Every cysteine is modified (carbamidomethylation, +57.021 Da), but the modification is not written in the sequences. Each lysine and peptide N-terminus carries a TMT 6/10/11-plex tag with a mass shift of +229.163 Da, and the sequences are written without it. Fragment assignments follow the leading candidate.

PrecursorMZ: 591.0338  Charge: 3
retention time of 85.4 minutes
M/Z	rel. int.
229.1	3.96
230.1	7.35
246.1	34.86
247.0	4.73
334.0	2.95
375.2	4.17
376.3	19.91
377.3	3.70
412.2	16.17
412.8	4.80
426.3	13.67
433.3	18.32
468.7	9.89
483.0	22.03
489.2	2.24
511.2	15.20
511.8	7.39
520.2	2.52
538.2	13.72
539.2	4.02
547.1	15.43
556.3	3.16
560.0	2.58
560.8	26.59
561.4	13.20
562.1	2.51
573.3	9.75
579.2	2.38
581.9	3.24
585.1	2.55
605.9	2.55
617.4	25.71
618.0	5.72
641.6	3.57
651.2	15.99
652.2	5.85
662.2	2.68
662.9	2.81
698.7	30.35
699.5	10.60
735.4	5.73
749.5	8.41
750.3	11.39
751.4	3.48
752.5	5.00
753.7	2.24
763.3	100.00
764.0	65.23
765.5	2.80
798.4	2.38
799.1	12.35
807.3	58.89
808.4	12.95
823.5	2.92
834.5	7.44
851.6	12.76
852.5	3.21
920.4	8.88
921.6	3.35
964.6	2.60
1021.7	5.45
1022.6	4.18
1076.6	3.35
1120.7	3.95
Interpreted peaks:
- 246.1: y2 +AR
- 375.2: y3 +E
- 538.2: y4 +Y
- 651.2: y5 +I
- 750.3: y6 +V
- 807.3: y7 +G
- 920.4: y8 +I
- 1076.6: y10 +GV
- 752.5: b5
- 851.6: b6 +V
- 426.3: b6++
- 964.6: b7 +I
- 483.0: b7++
- 1021.7: b8 +G
- 511.2: b8++
- 1120.7: b9 +V
- 560.8: b9++
- 617.4: b10++ +I
- 698.7: b11++ +Y
- 763.3: b12++ +E
- 799.1: b13++ +A
- 229.1: y2-NH3
- 520.2: y4-H2O
- 735.4: b5-NH3
- 834.5: b6-NH3
- 823.5: a6
- 539.2: y4 isotope
- 652.2: y5 isotope
- 751.4: y6 isotope
- 808.4: y7 isotope
- 852.5: b6 isotope
- 921.6: y8 isotope
- 1022.6: b8 isotope
Top candidate: RVPLGVIGVIYEAR - 99%
Modifications: only the fixed ones | Chemical formula: C79[13C]4H140N21[15N]O20 | Error: +4.3 ppm | Matched intensity: 65% | Bonds covered: 10 of 13 | From protein: Gamma-glutamyl phosphate reductase (proA, Q8X7N4) | Protein positions: 109-122 | Observed mass: 1770.080 Da | Residues whose order the peaks leave open: R1-L4

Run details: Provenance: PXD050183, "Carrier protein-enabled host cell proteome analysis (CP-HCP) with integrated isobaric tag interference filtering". Derived from Escherichia coli. Sample conditions: strain: DH5-alpha; material: cell lysate digest; medium: LB broth. Digest: trypsin. Fragmentation was carried out by CID, with Orbitrap Fusion as the instrument. Fragment m/z values are accurate only to about 0.5.